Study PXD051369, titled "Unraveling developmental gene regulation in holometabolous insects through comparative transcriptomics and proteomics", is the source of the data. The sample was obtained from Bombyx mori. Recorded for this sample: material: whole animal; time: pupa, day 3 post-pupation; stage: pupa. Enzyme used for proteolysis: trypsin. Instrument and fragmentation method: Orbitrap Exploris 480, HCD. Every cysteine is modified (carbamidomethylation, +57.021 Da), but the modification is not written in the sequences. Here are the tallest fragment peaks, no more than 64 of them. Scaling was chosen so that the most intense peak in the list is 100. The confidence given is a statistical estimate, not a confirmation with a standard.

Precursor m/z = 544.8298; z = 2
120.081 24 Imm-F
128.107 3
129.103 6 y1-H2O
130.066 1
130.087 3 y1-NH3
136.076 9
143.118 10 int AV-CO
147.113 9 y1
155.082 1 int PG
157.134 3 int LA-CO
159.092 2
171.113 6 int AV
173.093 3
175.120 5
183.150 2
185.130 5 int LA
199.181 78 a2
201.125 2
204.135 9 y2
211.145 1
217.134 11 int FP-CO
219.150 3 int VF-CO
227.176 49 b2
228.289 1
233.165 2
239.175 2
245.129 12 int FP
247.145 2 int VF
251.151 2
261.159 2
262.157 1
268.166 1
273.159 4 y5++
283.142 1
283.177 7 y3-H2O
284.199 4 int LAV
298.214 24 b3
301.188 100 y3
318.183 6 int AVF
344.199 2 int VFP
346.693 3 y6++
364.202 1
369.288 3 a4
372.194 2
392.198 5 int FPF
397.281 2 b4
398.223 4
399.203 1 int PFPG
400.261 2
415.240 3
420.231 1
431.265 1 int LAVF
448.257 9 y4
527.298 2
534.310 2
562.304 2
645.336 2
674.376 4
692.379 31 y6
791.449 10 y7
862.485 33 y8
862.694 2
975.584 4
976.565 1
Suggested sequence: LLAVFPFPGK - confident, 99%
Mods: none
Calculated monoisotopic mass: 1087.6430 Da
Intensity explained: 87%
Bond coverage: 8 of 9
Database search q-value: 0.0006
Observed mass: 1087.645 Da
Stretches of unproven order: none